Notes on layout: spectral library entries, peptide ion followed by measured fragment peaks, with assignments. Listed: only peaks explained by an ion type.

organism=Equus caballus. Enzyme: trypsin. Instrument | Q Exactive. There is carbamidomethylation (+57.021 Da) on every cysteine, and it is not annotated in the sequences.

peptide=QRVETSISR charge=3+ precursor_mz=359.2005
(262.151 100%) "y2"
(268.140 58%) "b2-NH3"
(462.267 57%) "y4"
(175.119 56%) "y1"
(375.235 52%) "y3"
(245.124 33%) "y2-NH3"
(367.209 30%) "b3-NH3"
(173.128 30%) "internal SI-CO"
(513.278 25%) "b4"
(102.055 25%) "E immonium"
(285.167 21%) "b2"
(158.092 21%) "y1-NH3"
(496.251 21%) "b4-NH3"
(563.315 17%) "y5"
(112.087 17%) "R-NH3 immonium"
(485.283 14%) "a4"
(201.123 13%) "internal SI"
(596.315 12%) "b5-H2O"
(248.137 9%) "b4-H2O++"
(384.235 8%) "b3"
(444.256 7%) "y4-H2O"
(474.266 6%) "y8++"
(357.223 6%) "y3-H2O"
(101.071 5%) "a1"
(267.156 5%) "b2-H2O"
(684.331 5%) "b6-NH3"
(244.140 5%) "y2-H2O"
(614.324 5%) "b5"
(586.330 4%) "a5"
(683.346 4%) "b6-H2O"
(356.240 4%) "a3"
Confidence: high